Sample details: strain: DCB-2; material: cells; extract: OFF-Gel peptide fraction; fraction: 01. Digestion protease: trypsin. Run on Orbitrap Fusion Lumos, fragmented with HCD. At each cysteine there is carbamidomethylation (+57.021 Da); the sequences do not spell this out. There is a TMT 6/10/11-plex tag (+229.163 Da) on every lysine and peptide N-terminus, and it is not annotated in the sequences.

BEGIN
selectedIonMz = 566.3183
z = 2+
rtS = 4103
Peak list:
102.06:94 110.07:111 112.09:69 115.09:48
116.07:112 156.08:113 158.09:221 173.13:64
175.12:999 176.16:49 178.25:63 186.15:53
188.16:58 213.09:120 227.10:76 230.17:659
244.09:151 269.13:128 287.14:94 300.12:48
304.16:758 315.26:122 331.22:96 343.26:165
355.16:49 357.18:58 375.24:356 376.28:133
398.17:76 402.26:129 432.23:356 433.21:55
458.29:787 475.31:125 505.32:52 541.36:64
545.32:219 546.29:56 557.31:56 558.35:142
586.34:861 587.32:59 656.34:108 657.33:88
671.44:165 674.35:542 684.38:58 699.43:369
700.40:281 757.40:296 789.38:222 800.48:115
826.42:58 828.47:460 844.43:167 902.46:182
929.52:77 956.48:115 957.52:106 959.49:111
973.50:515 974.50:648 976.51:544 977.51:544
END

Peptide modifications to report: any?
No modification to report.

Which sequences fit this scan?
* LDQIEER, probability 99%

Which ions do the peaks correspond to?
y1 at 175.12, y2 at 304.16, y3 at 433.21, y4 at 546.29, y5 at 674.35, y6 at 789.38, b1 at 343.26, b2 at 458.29, b3 at 586.34, b4 at 699.43, b5 at 828.47, b6 at 957.52, y1-NH3 at 158.09, y2-NH3 at 287.14, y5-H2O at 656.34, y5-NH3 at 657.33, a1 at 315.26, a3 at 558.35, a4 at 671.44, a5 at 800.48, a6 at 929.52, p-H2O^2 at 557.31, DQ internal at 244.09, DQI internal at 357.18, imm E at 102.06, imm R-NH3 at 112.09, tag ion at 230.17